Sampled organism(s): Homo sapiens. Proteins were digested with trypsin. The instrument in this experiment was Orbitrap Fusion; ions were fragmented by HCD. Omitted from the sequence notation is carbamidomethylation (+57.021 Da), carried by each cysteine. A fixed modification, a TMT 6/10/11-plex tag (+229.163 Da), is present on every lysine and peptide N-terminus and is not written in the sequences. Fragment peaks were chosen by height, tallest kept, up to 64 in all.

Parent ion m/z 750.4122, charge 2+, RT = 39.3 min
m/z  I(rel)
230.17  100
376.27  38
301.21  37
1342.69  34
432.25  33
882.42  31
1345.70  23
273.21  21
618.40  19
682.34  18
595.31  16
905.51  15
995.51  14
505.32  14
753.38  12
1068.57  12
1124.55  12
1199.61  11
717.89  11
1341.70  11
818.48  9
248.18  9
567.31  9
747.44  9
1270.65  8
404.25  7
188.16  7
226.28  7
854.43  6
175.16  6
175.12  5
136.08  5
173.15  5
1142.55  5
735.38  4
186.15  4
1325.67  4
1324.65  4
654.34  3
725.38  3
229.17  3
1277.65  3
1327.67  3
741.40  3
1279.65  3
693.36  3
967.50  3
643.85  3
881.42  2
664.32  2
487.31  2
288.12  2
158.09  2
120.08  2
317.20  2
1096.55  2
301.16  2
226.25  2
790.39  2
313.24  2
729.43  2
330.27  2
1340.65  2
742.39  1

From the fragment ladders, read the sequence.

In neutral form, the 2+ precursor at m/z 750.4122 has a mass of 1498.810 Da.

y ladder from the C-terminus, baseline water + proton = 19.018:
y1 376.27: +357.25 = K(+229.16)
y2 505.32: +129.05 = E
y3 618.40: +113.08 = L/I
y4 747.44: +129.04 = E
y5 818.48: +71.04 = A
y6 905.51: +87.03 = S
y7 1068.57: +163.06 = Y
y8 1199.61: +131.04 = M
Final y -> MH+: 300.21 = A with the terminal +229.16

Here is the b series, read from the N-terminus and starting from a proton (1.007):
b1 301.21: +300.20 = A with the terminal +229.16
b2 432.25: +131.04 = M
b3 595.31: +163.06 = Y
b4 682.34: +87.03 = S
b5 753.38: +71.04 = A
b6 882.42: +129.04 = E
b7 995.51: +113.09 = L/I
b8 1124.55: +129.04 = E
MH+ less water exceeds the last b ion by 357.26, corresponding to K(+229.16)

The match is the peptide AMYSAELEK. Its calculated mass is 1498.811 Da. Telling L from I takes more than these masses.

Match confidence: 99%
Peak annotations: {"376.27": "y1", "505.32": "y2", "618.40": "y3", "747.44": "y4", "818.48": "y5", "905.51": "y6", "1068.57": "y7", "1199.61": "y8", "301.21": "b1", "432.25": "b2", "595.31": "b3", "682.34": "b4", "753.38": "b5", "882.42": "b6", "995.51": "b7", "1124.55": "b8", "487.31": "y2-H2O", "729.43": "y4-H2O", "273.21": "a1", "404.25": "a2", "567.31": "a3", "654.34": "a4", "725.38": "a5", "854.43": "a6", "1096.55": "a8", "741.40": "parent-H2O++", "288.12": "int SAE", "136.08": "immonium Y", "230.17": "tag ion"}